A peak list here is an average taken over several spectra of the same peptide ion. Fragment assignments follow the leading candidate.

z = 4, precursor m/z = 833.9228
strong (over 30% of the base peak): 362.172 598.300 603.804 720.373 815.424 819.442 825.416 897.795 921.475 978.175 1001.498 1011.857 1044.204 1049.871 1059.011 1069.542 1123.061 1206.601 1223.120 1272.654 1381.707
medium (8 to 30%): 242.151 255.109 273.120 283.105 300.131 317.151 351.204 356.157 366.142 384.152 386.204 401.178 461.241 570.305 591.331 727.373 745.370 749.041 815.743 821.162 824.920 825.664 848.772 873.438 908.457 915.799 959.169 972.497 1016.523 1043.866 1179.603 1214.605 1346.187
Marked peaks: 242.151 -> internal-GIA, 255.109 -> internal-NTG-H2O, 273.120 -> internal-NTG, 283.105 -> b3-NH3, 300.131 -> b3, 384.152 -> b4-NH3, 386.204 -> internal-NTGI, 401.178 -> b4, 591.331 -> y5, 720.373 -> y6, 749.041 -> y19+++, 815.424 -> y14++, 815.743 -> y21+++, 819.442 -> y7, 848.772 -> y22+++, 897.795 -> y23+++, 908.457 -> y16++, 921.475 -> y24+++, 959.169 -> y25+++, 978.175 -> y26+++, 1001.498 -> y17++, 1011.857 -> y27+++, 1049.871 -> y28+++, 1059.011 -> y18++, 1123.061 -> y19++, 1179.603 -> y20++, 1214.605 -> y21-NH3++, 1223.120 -> y21++, 1272.654 -> y22++, 1346.187 -> y23++, 1381.707 -> y24++
Putative IDs:
  GQNTGIAFVSLKDWADRPGEENKVEAITMR (0.99)
Modified residues: none | Explained intensity: 66% | Protein's organism: Escherichia coli | Order not shown by the fragments: G1-Q2, A15-D16, R17-K23, A26-R30

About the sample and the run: The sample analysed here came from Escherichia coli. The technique used to fragment the peptides was HCD.